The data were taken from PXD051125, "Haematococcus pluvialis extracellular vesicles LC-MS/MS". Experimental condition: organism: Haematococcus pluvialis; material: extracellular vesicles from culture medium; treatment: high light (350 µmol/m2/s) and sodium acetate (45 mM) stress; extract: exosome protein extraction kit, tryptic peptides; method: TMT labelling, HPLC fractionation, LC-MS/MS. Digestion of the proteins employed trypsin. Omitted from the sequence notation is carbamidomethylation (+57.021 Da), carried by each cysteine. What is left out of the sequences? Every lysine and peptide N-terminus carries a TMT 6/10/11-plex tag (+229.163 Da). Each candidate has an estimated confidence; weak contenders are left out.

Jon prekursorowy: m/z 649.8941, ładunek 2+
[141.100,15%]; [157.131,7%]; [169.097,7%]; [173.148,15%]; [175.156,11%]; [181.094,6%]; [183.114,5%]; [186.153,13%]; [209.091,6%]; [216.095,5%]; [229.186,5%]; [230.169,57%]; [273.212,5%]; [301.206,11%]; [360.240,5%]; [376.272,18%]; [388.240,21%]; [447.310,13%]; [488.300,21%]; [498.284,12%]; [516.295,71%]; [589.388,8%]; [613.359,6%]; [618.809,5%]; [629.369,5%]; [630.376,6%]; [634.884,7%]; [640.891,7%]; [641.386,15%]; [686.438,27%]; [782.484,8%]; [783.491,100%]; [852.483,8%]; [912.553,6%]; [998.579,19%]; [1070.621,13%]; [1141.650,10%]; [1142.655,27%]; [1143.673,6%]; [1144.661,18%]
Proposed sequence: ASQPPAAAK (0.99)
PTMs: only the fixed ones
Formula: C52[13C]8H101N13[15N]2O16
Calculated monoisotopic mass: 1297.7760 Da
Precursor mass error: -1.8 ppm
Bond coverage: 7 of 8
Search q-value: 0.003
Neutral mass: 1297.774 Da
Annotation:
mz,ion
376.272,y1
447.310,y2
589.388,y4
686.438,y5
783.491,y6
998.579,y8
301.206,b1
388.240,b2
516.295,b3
613.359,b4
852.483,b7
498.284,b3-H2O
273.212,a1
360.240,a2
488.300,a3
640.891,parent-H2O++
641.386,parent-NH3++
141.100,internal PA-CO
169.097,internal PA
230.169,whole tag